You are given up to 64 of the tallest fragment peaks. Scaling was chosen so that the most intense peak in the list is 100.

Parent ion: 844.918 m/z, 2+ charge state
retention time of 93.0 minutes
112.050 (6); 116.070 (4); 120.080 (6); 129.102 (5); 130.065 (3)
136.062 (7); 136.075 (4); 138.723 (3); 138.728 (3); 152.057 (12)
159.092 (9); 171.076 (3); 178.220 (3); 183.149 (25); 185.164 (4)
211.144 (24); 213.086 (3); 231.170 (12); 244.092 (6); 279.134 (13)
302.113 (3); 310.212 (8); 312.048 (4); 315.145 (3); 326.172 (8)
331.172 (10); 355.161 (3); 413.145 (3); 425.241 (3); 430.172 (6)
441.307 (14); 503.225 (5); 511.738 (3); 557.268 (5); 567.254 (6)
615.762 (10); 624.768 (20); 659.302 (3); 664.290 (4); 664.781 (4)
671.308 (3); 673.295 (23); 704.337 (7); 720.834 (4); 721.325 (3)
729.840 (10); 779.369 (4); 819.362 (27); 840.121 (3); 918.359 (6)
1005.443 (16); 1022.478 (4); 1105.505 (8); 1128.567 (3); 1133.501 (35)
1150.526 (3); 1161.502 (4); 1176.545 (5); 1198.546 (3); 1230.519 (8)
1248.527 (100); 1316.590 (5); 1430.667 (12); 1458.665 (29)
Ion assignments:
231.170,y2+
441.307,y4+
331.172,b3+
557.268,b5+
704.337,b6+
819.362,b7+
1005.443,b8+
503.225,b8++
1133.501,b9+
567.254,b9++
1248.527,b10+
624.768,b10++
673.295,b11++
1458.665,b12+
729.840,b12++
779.369,b13++
1230.519,b10-H2O+
615.762,b10-H2O++
664.290,b11-H2O++
664.781,b11-NH3++
720.834,b12-H2O++
721.325,b12-NH3++
1105.505,a9+
1430.667,a12+
183.149,internal-PL-CO
211.144,internal-PL
213.086,internal-DP
244.092,internal-QD
302.113,internal-DW
310.212,internal-PLV
315.145,internal-WQ
326.172,internal-DPL
425.241,internal-DPLV
430.172,internal-DWQ
120.080,F immonium
159.092,W immonium
Suggested sequence: SSRPEFDWQDPLVL (almost certain, 99%)
PTMs: none
Chemical formula: C77H113N19O24
From protein: Glutaryl-CoA dehydrogenase, mitochondrial (GCDH, Q92947)
Organism: Homo sapiens
Neutral mass: 1687.821 Da
Residues the ladder does not order: S1-R3, P4-E5

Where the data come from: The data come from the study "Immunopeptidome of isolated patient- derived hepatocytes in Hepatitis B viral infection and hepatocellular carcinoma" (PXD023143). Sample organism: Homo sapiens. Sample details: extract: HLA-I bound peptides (immunoprecipitation). Take into account that no protease digestion was applied to these peptides. Instrument = Orbitrap Fusion Lumos; fragmentation = HCD.